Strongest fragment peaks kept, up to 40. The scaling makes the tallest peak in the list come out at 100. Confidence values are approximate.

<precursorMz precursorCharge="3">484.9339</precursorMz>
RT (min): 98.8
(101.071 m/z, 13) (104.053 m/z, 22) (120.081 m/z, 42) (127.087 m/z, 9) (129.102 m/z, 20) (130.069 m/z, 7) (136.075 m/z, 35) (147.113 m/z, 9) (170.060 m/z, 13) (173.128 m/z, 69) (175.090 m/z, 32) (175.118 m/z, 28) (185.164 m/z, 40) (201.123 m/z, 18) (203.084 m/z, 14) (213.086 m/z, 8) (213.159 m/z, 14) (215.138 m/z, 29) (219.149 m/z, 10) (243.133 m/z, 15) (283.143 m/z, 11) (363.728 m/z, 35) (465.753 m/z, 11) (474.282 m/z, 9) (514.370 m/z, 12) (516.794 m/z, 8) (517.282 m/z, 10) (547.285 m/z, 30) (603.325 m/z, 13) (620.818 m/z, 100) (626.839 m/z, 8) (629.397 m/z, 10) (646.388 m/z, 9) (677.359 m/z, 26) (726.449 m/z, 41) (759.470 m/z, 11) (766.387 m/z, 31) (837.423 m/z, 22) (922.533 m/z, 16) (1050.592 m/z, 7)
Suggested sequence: SIAMQYLELTKR
Estimated probability: 95%
Modifications: none | Chemical formula: C64H109N17O19S | Share of listed intensity explained: 29% | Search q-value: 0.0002 | Neutral mass: 1451.780 Da | Order taken from the database: S1-I2, A3-M4, E8-K11
Ion assignments:
ion	m/z
imm. Q	101.071
imm. M	104.053
imm. Y	136.075
a2	173.128
y1	175.118
b2	201.123
y8-H2O²⁺	516.794
y8-NH3²⁺	517.282
y10²⁺	626.839
y5	646.388
y6	759.470
y7	922.533
y8	1050.592

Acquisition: Species listed for the study: Homo sapiens and Mus musculus. The proteins underwent trypsin digestion. Spectra from Q Exactive.